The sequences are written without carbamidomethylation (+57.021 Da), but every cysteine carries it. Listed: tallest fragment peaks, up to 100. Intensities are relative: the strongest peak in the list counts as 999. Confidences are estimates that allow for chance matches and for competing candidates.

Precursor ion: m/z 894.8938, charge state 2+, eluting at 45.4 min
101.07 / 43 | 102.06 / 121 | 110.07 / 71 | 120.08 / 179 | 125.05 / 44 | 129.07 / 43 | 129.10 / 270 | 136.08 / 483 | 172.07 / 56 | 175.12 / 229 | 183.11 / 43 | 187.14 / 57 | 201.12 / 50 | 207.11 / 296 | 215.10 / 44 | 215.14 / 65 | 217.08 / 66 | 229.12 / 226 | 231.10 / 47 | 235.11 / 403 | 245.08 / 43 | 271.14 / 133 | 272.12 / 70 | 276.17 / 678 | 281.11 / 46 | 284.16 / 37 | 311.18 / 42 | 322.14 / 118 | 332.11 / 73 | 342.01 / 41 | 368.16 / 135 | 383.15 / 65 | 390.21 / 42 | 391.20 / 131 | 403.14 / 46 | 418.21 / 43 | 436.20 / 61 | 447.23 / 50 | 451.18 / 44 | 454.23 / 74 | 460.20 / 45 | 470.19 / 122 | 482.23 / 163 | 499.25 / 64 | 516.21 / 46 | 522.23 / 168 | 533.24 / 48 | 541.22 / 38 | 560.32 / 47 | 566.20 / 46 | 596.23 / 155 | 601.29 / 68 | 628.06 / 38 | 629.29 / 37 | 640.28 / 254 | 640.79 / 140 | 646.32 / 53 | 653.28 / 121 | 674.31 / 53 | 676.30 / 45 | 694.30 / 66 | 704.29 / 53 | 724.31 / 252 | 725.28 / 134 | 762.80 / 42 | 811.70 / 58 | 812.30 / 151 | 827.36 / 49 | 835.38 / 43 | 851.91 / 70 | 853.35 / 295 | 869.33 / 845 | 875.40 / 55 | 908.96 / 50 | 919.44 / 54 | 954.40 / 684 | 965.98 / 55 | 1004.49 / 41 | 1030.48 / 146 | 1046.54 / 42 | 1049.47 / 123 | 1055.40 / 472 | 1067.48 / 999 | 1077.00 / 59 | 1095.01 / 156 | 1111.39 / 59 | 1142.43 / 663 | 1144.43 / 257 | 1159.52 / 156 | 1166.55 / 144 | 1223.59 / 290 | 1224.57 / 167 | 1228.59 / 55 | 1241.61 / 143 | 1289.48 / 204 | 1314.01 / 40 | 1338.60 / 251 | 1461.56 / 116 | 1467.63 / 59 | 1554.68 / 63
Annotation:
| m/z | ion |
|---|---|
| 175.12 | y1 +R |
| 276.17 | y2 +T |
| 391.20 | y3 +D |
| 522.23 | y4 +M |
| 653.28 | y5 +M |
| 724.31 | y6 +A |
| 853.35 | y7 +E |
| 954.40 | y8 +T |
| 1067.48 | y9 +L |
| 1166.55 | y10 +V |
| 1223.59 | y11 +G |
| 1338.60 | y12 +D |
| 1467.63 | y13 +E |
| 1554.68 | y14 +S |
| 235.11 | b2 +YA |
| 322.14 | b3 +S |
| 451.18 | b4 +E |
| 566.20 | b5 +D |
| 835.38 | b8 +GVL |
| 1049.47 | y9-H2O |
| 704.29 | b7-H2O |
| 207.11 | a2 |
| 187.14 | internal-LT-CO |
| 215.14 | internal-LT |
| 217.08 | internal-SE |
| 231.10 | internal-TE |
| 245.08 | internal-ED |
| 272.12 | internal-DGV |
| 332.11 | internal-SED |
| 403.14 | internal-ASED |
| 102.06 | imm. E |
| 136.08 | imm. Y |
Proposed peptide: YASEDGVLTEAMMDTR
Estimated confidence: very high, 99%
Modifications: none | Monoisotopic mass: 1787.7706 Da | Share of listed intensity explained: 46% | Backbone bonds with an ion: 14 of 15 | Taxon: Homo sapiens | Precursor neutral mass: 1787.773 Da

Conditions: The analysed material came from Homo sapiens. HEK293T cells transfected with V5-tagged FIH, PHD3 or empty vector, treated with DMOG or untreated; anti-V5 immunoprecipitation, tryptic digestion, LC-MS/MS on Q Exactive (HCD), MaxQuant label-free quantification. Sample details: strain: HEK293T; medium: DMEM with 10% fetal calf serum and 2 mM glutamine; method: Q Exactive, HCD, label-free. Note that fragmentation was by HCD.